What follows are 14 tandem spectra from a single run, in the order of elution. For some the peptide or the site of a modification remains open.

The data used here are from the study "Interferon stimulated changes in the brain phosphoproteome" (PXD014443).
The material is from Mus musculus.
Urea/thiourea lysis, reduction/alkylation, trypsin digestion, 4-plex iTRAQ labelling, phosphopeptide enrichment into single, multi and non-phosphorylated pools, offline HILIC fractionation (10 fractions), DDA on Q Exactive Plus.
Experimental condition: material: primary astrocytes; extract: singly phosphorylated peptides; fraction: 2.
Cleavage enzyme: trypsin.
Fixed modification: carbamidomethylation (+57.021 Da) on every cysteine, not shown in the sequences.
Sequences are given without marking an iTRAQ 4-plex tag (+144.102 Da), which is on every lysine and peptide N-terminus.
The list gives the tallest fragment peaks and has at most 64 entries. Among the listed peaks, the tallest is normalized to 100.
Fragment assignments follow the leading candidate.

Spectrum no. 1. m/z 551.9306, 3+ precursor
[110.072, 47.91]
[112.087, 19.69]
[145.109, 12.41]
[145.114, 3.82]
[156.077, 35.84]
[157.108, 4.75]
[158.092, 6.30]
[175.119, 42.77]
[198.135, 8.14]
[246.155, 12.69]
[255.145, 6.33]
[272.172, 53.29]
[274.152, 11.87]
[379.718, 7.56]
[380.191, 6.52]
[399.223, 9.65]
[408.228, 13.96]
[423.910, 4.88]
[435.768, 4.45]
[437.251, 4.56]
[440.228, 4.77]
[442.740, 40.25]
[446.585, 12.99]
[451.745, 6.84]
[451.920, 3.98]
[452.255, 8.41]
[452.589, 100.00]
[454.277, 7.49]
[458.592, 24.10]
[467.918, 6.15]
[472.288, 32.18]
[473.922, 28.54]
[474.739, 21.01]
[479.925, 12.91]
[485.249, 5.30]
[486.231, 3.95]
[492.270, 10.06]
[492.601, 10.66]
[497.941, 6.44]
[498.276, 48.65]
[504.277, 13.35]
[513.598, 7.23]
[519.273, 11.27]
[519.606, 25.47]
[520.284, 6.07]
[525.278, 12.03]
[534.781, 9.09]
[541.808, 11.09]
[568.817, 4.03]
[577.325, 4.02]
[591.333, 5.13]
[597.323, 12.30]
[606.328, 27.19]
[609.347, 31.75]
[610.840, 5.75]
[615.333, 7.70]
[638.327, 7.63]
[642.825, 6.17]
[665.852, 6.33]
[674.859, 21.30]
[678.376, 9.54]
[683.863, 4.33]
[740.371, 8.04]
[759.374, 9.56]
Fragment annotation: [(175.119, "y1 +R"), (272.172, "y2 +P"), (759.374, "b5"), (380.191, "b5++"), (157.108, "y1-H2O"), (158.092, "y1-NH3"), (255.145, "y2-NH3"), (399.223, "y7-H3PO4++"), (498.276, "b3-NH3"), (642.825, "b10-H3PO4++"), (519.273, "prec-H3PO4+++"), (112.087, "imm R-NH3"), (145.109, "cleaved tag")]
Rank 1: DRVEDNSVRS(ph)PR - 0.35; anything else - 0.65

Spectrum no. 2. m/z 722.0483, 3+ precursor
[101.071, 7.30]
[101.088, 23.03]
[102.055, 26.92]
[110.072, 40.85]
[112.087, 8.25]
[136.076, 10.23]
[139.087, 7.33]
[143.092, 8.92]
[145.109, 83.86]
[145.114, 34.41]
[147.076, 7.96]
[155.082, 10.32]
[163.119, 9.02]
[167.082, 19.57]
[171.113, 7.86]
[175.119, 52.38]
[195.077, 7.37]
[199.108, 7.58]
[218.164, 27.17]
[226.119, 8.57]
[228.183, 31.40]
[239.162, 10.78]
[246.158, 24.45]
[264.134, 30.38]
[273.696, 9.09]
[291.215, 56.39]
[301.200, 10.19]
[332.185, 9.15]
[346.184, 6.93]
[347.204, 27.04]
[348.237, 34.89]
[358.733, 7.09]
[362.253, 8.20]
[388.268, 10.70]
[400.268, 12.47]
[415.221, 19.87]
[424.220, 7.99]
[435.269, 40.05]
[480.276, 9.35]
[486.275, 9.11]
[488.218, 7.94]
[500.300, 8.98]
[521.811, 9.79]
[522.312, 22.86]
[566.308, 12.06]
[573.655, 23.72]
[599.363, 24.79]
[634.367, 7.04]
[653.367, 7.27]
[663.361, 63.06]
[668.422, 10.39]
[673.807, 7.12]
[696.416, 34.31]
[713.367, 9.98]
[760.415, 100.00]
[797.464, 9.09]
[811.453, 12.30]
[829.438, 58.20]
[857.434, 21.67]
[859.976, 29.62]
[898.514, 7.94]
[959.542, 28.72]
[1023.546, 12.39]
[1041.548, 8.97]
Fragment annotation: none
Rank 1: none found

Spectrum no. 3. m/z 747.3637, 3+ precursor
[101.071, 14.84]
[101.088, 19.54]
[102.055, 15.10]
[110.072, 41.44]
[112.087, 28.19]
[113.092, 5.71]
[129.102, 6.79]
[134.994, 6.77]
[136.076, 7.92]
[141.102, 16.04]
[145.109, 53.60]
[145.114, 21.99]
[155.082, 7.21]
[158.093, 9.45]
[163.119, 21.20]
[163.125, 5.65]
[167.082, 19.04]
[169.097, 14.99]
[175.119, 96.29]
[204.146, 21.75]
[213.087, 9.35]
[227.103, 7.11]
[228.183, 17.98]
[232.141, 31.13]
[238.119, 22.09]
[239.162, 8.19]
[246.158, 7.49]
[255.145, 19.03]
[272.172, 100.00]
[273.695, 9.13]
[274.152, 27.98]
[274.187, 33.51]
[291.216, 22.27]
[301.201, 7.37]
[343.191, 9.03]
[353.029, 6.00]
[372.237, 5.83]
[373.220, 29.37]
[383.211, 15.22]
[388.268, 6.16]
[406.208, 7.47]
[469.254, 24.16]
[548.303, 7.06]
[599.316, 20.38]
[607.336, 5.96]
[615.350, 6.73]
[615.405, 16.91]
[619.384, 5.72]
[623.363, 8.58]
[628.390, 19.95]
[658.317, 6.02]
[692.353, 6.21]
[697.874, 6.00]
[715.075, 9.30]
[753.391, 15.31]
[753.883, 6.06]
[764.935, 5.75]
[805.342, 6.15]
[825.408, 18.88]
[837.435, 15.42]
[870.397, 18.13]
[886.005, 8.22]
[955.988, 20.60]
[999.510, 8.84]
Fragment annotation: [(175.119, "y1 +R"), (272.172, "y2 +P"), (599.316, "y5 +PTE"), (825.408, "y7 +PE"), (753.391, "y13++"), (837.435, "y15++ +PA"), (232.141, "b1 +S"), (158.093, "y1-NH3"), (255.145, "y2-NH3"), (955.988, "y18-H3PO4++"), (469.254, "b4-H3PO4"), (204.146, "a1"), (301.201, "a2"), (372.237, "a3"), (101.071, "imm Q"), (102.055, "imm E"), (112.087, "imm R-NH3"), (145.109, "cleaved tag"), (113.092, "imm R-NH3 M+1")]
Rank 1: SPAS(ph)PAPEAVQRPEPTEPR - 0.85; anything else - 0.15
PTMs: phosphorylation on S4; Monoisotopic mass: 2239.0756 Da; Precursor error: -2.8 ppm; Residues the ladder does not order: P2-S4, P5-A6, P7-R12, P13-E14, P15-E17

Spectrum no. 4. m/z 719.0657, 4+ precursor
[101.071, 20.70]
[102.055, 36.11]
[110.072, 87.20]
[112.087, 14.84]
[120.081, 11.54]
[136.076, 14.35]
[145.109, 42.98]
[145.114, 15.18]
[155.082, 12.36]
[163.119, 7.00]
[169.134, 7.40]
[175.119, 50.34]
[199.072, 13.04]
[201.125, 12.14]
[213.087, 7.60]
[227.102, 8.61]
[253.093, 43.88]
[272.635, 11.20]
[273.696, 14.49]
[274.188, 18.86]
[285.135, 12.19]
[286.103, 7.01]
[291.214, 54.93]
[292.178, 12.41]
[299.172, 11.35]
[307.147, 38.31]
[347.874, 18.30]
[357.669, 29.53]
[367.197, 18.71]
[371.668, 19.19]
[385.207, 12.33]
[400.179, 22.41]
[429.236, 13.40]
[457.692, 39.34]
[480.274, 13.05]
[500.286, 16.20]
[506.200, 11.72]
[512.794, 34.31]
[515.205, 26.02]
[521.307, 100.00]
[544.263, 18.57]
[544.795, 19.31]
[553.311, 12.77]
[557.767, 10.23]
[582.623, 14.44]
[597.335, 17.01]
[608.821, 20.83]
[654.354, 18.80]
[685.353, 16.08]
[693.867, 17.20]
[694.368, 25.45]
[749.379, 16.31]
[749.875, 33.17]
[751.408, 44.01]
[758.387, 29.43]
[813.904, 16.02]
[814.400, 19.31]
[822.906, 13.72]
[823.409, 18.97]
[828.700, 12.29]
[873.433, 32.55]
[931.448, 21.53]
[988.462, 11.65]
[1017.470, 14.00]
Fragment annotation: none
Rank 1: unidentified

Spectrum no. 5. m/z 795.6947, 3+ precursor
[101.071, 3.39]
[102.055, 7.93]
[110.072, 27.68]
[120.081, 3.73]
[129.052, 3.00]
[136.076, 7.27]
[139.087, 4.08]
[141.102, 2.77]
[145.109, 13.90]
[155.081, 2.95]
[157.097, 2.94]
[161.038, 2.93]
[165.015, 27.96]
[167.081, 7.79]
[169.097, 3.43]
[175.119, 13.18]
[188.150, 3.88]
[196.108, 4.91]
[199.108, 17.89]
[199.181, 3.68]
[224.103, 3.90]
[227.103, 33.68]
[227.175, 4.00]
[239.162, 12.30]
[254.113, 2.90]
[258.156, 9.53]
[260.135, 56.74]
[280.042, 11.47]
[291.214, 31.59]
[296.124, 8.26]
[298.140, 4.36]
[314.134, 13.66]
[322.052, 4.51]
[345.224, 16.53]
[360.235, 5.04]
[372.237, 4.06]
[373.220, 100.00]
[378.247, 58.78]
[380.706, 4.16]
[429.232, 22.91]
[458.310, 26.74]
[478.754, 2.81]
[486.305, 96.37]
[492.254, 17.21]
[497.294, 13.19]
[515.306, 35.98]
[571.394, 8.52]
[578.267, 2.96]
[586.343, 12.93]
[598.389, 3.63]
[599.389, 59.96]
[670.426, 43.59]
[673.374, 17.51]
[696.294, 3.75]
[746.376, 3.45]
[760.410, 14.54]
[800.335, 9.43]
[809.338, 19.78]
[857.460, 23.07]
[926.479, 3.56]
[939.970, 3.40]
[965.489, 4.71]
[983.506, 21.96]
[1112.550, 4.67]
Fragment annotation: none
Rank 1: not identified

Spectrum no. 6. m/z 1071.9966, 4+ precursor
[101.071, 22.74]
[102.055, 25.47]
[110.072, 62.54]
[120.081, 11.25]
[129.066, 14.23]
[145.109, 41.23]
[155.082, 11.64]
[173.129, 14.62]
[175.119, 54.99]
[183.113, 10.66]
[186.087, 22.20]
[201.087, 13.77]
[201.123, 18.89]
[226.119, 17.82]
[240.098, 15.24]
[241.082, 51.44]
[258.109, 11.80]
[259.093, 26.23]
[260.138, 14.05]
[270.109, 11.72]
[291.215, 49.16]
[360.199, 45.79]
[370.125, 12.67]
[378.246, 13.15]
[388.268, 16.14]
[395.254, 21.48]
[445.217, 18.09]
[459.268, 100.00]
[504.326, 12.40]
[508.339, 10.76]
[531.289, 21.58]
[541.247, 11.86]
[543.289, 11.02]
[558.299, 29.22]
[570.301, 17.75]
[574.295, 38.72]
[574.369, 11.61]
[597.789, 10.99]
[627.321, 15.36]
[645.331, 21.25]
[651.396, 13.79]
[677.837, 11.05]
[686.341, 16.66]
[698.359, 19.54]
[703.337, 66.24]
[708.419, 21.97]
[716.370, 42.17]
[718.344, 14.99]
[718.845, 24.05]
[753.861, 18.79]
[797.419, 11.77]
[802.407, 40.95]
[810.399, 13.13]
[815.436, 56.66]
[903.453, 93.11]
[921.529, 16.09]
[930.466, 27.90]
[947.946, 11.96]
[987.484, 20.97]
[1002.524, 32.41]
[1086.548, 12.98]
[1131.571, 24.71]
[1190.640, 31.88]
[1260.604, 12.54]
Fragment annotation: none
Rank 1: not identified

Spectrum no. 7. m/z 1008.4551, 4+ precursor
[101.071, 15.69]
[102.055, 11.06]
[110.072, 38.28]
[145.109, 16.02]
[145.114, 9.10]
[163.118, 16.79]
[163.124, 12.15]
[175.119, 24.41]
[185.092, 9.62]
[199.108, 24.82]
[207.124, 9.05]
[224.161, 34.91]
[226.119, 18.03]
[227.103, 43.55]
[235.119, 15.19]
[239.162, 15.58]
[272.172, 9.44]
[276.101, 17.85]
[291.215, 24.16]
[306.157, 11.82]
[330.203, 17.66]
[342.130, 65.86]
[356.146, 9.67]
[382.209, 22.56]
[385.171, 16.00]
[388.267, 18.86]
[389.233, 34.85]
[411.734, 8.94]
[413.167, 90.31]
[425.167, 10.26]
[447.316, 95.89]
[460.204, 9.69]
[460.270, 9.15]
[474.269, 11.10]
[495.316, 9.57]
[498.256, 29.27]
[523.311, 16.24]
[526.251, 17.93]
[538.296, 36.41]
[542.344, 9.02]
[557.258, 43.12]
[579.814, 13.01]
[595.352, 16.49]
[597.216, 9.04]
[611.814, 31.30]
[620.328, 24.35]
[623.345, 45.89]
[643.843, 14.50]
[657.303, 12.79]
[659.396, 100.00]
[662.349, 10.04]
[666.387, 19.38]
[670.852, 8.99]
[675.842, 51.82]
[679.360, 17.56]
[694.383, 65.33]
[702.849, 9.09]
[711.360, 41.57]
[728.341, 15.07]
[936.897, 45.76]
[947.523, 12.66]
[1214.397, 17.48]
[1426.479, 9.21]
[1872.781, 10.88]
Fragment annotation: none
Rank 1: not identified

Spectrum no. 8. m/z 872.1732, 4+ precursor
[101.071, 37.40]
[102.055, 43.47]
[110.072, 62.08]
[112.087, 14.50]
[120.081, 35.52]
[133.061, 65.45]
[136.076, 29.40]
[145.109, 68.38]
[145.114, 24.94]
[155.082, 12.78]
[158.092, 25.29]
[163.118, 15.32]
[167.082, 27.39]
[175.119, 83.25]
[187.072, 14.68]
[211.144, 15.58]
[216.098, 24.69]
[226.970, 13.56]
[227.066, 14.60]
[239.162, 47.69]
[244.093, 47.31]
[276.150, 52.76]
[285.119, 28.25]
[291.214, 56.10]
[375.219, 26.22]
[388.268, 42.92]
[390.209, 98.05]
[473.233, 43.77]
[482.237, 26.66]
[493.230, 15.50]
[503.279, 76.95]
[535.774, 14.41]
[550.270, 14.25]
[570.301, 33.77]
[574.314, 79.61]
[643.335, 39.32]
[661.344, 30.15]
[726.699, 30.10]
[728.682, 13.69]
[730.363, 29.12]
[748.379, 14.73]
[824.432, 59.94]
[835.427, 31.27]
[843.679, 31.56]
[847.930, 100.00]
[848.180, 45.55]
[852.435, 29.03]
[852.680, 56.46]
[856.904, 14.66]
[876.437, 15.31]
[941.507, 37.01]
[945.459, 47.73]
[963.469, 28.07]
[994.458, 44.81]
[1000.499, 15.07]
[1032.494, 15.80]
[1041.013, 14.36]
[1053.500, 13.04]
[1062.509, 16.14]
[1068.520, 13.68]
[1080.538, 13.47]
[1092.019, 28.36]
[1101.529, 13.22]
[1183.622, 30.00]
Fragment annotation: [(291.214, "y1 +K"), (276.150, "b1 +M"), (375.219, "b2 +V"), (643.335, "b5 +NPG"), (730.363, "b6 +S"), (1032.494, "b9 +SSQ"), (101.071, "imm Q"), (112.087, "imm R-NH3"), (145.109, "cleaved tag")]
Rank 1: MVNPGSSSQPPPVTAGSLS(ph)WKRCAGCGGK - 0.15; MVNPGSSSQPPPVTAGS(ph)LSWKRCAGCGGK - 0.15; MVNPGSSSQPPPVT(ph)AGSLSWKRCAGCGGK - 0.10; MVNPGSS(ph)SQPPPVTAGSLSWKRCAGCGGK - 0.10; anything else - 0.50
The site of the modification is ambiguous.

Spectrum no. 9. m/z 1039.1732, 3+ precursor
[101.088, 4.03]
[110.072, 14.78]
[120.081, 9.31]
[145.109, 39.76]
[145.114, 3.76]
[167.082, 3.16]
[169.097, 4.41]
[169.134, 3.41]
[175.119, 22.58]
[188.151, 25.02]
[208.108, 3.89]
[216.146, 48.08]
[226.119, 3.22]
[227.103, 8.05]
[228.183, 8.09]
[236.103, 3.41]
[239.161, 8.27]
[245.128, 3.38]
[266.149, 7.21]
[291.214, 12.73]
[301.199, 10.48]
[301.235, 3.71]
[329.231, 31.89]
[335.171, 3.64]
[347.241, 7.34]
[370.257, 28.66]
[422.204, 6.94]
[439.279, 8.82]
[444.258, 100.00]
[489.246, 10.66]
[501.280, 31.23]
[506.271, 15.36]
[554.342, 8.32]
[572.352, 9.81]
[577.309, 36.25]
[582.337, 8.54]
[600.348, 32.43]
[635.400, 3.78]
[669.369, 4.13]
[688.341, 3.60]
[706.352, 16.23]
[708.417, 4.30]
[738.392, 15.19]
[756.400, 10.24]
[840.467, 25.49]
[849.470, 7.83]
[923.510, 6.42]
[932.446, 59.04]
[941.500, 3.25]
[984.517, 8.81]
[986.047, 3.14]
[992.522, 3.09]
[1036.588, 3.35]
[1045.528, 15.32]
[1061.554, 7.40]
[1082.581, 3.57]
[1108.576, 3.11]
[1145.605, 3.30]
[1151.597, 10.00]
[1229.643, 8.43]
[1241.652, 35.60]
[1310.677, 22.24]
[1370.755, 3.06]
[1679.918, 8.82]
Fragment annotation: none
Rank 1: no peptide assigned

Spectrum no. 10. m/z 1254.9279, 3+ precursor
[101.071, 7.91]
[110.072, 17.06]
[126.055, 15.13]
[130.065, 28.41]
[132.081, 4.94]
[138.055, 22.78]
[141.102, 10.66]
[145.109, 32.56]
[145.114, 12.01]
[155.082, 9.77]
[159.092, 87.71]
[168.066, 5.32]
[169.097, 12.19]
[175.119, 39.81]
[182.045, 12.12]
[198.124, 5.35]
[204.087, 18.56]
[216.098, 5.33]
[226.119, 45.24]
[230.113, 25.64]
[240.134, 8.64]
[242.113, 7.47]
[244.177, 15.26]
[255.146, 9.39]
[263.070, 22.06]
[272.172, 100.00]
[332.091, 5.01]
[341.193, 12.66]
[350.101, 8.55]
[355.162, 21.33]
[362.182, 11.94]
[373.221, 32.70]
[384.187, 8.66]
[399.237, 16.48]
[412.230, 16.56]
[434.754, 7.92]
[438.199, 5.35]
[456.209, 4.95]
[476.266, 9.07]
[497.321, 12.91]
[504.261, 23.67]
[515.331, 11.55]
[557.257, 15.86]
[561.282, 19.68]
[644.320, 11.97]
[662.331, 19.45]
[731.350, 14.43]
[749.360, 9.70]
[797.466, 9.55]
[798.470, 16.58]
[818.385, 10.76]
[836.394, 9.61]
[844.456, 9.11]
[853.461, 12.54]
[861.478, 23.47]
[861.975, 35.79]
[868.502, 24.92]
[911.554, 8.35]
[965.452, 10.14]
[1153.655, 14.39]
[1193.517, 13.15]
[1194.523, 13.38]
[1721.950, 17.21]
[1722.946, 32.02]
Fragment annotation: none
Rank 1: no reliable match

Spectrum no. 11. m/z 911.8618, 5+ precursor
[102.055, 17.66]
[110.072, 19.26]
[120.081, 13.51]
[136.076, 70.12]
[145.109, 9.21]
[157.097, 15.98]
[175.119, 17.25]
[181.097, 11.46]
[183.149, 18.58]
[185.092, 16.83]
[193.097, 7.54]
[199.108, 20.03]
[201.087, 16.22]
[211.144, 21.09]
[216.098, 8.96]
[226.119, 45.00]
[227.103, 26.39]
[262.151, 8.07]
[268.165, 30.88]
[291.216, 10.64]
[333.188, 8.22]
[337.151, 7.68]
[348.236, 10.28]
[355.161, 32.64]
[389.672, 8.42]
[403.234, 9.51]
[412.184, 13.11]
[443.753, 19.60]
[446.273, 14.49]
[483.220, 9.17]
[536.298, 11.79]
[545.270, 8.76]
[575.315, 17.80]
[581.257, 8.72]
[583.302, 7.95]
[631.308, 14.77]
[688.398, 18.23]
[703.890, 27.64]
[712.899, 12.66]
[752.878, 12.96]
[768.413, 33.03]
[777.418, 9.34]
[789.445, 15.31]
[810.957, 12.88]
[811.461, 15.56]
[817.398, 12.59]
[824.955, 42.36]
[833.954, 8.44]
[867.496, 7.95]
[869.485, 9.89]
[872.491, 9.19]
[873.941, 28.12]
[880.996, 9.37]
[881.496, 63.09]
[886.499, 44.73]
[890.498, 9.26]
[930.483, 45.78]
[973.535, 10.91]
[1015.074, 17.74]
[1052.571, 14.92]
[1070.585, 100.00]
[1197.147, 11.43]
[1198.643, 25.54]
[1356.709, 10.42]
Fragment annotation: none
Rank 1: not identified

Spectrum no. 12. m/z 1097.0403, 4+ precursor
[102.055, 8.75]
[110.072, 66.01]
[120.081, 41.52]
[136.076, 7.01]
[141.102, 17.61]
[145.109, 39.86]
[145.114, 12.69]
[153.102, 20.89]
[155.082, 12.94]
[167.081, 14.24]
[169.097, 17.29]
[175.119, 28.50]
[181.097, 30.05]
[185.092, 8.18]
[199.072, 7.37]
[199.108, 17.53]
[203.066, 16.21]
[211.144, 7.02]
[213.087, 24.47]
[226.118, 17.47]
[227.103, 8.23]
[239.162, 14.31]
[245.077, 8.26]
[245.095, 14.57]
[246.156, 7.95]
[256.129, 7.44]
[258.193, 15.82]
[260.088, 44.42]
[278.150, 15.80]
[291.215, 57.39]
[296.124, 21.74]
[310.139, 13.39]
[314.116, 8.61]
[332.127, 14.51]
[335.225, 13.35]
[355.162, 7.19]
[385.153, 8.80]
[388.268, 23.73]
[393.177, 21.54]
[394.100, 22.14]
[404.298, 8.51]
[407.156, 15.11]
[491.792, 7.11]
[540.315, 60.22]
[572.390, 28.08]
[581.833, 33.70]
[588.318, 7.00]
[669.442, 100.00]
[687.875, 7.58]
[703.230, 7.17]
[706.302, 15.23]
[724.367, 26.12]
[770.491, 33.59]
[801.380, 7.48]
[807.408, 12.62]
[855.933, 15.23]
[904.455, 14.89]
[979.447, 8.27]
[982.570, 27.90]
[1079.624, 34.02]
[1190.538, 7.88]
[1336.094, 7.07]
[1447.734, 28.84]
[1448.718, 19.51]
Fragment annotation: none
Rank 1: none found

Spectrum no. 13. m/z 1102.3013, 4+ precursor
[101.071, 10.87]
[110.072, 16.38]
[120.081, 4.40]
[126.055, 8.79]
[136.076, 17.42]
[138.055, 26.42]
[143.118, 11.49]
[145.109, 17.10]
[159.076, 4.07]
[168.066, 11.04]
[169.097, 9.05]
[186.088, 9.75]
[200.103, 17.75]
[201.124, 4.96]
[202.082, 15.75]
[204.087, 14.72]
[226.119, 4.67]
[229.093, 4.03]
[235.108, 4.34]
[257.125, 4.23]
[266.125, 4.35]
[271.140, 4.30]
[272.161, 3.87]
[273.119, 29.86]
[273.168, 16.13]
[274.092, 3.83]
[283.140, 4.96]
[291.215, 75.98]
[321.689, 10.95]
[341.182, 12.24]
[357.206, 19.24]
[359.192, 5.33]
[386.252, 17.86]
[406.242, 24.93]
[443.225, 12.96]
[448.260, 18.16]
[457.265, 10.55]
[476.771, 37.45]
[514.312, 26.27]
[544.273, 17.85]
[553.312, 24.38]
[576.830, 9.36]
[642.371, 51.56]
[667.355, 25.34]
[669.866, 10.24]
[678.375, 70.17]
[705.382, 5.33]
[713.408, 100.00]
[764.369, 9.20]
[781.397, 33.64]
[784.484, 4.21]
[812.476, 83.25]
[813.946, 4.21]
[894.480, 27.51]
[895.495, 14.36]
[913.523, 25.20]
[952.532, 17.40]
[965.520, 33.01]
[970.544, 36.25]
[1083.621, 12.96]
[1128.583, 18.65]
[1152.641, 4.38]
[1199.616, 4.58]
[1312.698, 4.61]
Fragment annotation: none
Rank 1: no reliable match

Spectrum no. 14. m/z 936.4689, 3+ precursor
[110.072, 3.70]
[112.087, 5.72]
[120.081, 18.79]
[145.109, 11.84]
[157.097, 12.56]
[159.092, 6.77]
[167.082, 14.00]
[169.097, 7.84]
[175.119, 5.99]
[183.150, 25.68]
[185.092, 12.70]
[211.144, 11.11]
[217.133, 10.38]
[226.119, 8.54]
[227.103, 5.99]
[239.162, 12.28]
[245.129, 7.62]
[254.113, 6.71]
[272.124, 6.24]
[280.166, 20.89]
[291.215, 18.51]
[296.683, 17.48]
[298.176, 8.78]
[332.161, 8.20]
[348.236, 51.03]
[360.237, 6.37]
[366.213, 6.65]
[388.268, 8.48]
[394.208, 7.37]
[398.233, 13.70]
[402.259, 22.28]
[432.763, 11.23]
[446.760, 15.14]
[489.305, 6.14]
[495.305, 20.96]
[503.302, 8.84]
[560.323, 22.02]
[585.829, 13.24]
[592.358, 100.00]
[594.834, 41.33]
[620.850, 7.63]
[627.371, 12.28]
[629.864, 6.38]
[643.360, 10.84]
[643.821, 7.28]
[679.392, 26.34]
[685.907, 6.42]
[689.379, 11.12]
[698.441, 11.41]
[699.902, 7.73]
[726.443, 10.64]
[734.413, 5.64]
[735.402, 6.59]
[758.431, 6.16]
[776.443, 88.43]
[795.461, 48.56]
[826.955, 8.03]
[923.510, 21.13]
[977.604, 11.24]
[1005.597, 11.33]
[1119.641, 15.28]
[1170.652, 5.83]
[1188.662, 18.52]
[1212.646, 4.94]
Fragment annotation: [(291.215, "y1 +K"), (348.236, "y2 +G"), (495.305, "y3 +F"), (1170.652, "y8"), (585.829, "y8++"), (643.360, "y9++ +D"), (923.510, "y12++ +CQK"), (110.072, "imm H"), (120.081, "imm F"), (145.109, "cleaved tag")]
Rank 1: EYVCEHCQKDSNTTKFGK - 0.60; anything else - 0.40